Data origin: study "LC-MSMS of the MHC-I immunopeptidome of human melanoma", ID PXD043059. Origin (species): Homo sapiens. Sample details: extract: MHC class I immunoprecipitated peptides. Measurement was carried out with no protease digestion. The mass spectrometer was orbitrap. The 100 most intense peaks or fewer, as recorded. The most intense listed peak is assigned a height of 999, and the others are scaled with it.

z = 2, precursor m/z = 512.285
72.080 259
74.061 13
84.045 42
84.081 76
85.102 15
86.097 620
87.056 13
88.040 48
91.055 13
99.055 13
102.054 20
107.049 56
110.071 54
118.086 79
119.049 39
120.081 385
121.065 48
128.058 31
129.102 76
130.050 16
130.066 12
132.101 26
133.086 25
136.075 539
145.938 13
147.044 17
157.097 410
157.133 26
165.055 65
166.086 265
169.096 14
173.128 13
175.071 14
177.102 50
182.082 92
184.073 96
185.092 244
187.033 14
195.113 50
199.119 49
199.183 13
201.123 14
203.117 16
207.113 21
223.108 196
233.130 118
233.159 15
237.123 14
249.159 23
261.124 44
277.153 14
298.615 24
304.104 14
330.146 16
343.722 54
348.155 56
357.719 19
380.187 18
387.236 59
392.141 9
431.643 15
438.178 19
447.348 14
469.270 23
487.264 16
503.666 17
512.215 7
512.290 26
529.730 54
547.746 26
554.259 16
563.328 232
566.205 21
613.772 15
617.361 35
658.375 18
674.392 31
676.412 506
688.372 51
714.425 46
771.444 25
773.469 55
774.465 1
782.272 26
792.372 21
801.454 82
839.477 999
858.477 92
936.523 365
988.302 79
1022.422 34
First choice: SPYIRALGF, 99%
Chemical formula: C49H74N12O12
Theoretical neutral mass: 1022.5549 Da
Cleavages seen: 7 of 8
Protein match: Pre-mRNA-splicing factor 38B (PRPF38B, Q5VTL8)
Residues the ladder does not order: R5-A6
Annotation: 166.086 is y1 | 223.108 is y2 | 563.328 is y5 | 676.412 is y6 | 839.477 is y7 | 936.523 is y8 | 185.092 is b2 | 348.155 is b3 | 688.372 is b6 | 801.454 is b7 | 858.477 is b8 | 330.146 is b3-H2O | 157.097 is a2 | 773.469 is a7 | 233.130 is PY-CO internal | 249.159 is YI-CO internal | 261.124 is PY internal | 277.153 is YI internal | 714.425 is PYIRAL internal | 86.097 is immonium L/I | 120.081 is immonium F | 136.075 is immonium Y | 774.465 is a7 isotope